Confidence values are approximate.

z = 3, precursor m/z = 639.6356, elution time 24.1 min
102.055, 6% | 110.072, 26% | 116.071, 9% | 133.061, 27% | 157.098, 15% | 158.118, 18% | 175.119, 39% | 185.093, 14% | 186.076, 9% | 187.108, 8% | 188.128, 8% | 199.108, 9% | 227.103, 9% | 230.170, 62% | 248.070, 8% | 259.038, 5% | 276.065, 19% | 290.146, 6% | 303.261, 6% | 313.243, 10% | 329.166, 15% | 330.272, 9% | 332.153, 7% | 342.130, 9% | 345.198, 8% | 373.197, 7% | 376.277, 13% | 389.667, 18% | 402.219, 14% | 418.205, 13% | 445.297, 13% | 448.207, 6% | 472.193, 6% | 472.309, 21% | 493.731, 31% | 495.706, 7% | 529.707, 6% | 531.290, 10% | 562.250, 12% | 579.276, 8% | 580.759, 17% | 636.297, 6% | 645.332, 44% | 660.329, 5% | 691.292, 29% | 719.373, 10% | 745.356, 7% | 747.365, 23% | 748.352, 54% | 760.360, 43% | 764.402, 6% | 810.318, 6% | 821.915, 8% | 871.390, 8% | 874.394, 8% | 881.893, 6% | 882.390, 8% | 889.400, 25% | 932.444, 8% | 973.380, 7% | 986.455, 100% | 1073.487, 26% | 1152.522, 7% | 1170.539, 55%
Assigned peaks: 102.055 = immonium E; 157.098 = PS-28 internal; 175.119 = y1; 185.093 = PS internal; 199.108 = PE-28 internal; 227.103 = PE internal; 230.170 = whole tag; 248.070 = a2; 276.065 = b2; 290.146 = y2; 342.130 = PED internal; 418.205 = y3; 472.309 = NK(tmt) internal; 493.731 = y8(2+); 531.290 = y4; 579.276 = b8(2+); 645.332 = y5; 719.373 = a4; 747.365 = b4; 760.360 = y6; 764.402 = y11(2+); 871.390 = y7-18; 889.400 = y7; 986.455 = y8; 1073.487 = y9; 1152.522 = y10-18; 1170.539 = y10
Matches:
1) DC(cam)NK(tmt)PSPEDNIQDR | very high
Modifications: carbamidomethylation on C2 and a TMT 6/10/11-plex tag on K4
Intensity explained: 59%
Backbone bonds with an ion: 12 of 13
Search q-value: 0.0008
Protein match: Ceruloplasmin (Cp, Q61147)
Protein positions: 355-368
Organism: Mus musculus

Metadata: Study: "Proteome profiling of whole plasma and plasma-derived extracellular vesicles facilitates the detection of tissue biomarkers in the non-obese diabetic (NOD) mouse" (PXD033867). The analysed material came from Mus musculus. Digest: trypsin. Note that the data were acquired on Q Exactive HF with HCD fragmentation.